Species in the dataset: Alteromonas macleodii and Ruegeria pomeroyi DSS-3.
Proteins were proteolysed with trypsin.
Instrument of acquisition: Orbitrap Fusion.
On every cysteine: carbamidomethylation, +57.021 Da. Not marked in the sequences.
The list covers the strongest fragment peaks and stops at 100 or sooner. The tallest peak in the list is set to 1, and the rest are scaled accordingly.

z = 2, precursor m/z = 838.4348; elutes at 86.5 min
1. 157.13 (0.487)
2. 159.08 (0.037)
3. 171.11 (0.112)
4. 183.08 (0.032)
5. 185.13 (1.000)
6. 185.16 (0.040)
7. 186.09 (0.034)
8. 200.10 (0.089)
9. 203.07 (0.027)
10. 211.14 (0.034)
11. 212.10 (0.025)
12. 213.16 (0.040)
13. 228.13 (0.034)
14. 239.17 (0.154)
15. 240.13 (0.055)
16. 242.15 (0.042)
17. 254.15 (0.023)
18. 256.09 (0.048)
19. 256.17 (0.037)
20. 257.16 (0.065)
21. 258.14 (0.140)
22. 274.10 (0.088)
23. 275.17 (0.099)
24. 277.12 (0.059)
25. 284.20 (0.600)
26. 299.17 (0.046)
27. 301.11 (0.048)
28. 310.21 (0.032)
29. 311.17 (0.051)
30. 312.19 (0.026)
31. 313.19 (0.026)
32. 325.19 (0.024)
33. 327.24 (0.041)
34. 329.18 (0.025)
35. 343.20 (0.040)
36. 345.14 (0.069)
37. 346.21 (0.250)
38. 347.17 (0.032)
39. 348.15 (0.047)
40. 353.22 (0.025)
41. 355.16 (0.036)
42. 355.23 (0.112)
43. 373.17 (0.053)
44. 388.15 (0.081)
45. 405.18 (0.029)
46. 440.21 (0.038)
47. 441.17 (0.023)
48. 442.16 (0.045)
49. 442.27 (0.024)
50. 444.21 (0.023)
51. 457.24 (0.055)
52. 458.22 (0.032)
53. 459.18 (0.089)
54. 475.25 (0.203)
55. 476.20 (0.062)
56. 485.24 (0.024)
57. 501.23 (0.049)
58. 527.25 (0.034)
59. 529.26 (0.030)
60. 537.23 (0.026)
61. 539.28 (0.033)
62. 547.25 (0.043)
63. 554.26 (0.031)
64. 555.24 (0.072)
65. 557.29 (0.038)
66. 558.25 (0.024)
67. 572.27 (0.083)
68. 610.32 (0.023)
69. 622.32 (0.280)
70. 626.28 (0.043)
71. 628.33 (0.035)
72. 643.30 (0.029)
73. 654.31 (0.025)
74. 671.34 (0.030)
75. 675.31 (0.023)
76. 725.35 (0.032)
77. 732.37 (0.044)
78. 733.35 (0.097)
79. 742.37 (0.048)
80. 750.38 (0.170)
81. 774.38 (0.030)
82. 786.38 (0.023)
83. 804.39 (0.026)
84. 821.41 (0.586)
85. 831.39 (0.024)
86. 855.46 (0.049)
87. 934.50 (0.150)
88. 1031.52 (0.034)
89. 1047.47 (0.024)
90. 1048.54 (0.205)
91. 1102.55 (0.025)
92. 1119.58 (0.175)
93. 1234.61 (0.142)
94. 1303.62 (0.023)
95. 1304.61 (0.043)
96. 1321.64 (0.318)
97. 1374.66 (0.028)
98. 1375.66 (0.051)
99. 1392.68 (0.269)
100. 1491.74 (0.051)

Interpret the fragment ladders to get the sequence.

The neutral mass is 1674.855 Da for the 2+ precursor at m/z 838.4348.

Take water plus a proton (19.018) as the start and read the y series from the C-terminus:
y2 275.17: +256.15 = possibly K + Q (order not shown)
y3 346.21: +71.04 = A
y4 475.25: +129.04 = E
y5 622.32: +147.07 = F
y6 750.38: +128.06 = Q
y7 821.41: +71.03 = A
y8 934.50: +113.09 = L/I
y9 1048.54: +114.04 = N
y10 1119.58: +71.04 = A
y11 1234.61: +115.03 = D
y12 1321.64: +87.03 = S
y13 1392.68: +71.04 = A
y14 1491.74: +99.06 = V
Delta (MH+ - last y): 184.12 = possibly A + L/I (order not shown)

We read the b series from the N-terminus, starting from a proton (1.007):
b2 185.13: +184.12 = possibly A + L/I (order not shown)
b3 284.20: +99.07 = V
b4 355.23: +71.03 = A
b5 442.27: +87.04 = S
b6 557.29: +115.02 = D
b7 628.33: +71.04 = A
b8 742.37: +114.04 = N
b9 855.46: +113.09 = L/I

Reading, N- to C-terminus: [184.12 Da]VASDANLAQFEA[256.15 Da] (unresolved stretches are given as masses). Any L could be I.

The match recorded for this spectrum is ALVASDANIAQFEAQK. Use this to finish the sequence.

AL weighs 184.121, for the gap of 184.12.
QK weighs 256.154, for the gap of 256.15.
The peptide's calculated mass is 1674.858 Da.

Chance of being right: 99%
Assignments:
a2: 157.13
AS internal: 159.08
VA internal: 171.11
b2: 185.13
AN internal: 186.09
AQ internal: 200.10
SD internal: 203.07
LV internal: 213.16
NI internal: 228.13
ASD-H2O internal: 256.09
y2-H2O: 257.16
y2-NH3: 258.14
ASD internal: 274.10
y2: 275.17
FE internal: 277.12
b3: 284.20
ANI internal: 299.17
DAN internal: 301.11
IAQ internal: 313.19
a4: 327.24
y3-NH3: 329.18
ASDA internal: 345.14
y3: 346.21
AQF internal: 347.17
FEA internal: 348.15
b4: 355.23
VASD internal: 373.17
SDAN internal: 388.15
QFE internal: 405.18
b5: 442.27
y4-H2O: 457.24
y4-NH3: 458.22
y4: 475.25
b6-H2O: 539.28
b6: 557.29
b7-H2O: 610.32
y5: 622.32
b7: 628.33
b8-NH3: 725.35
y6-H2O: 732.37
y6-NH3: 733.35
b8: 742.37
y6: 750.38
y7-NH3: 804.39
y7: 821.41
b9: 855.46
y8: 934.50
y9-NH3: 1031.52
y9: 1048.54
y10-NH3: 1102.55
y10: 1119.58
y11: 1234.61
y12-H2O: 1303.62
y12-NH3: 1304.61
y12: 1321.64
y13-H2O: 1374.66
y13-NH3: 1375.66
y13: 1392.68
y14: 1491.74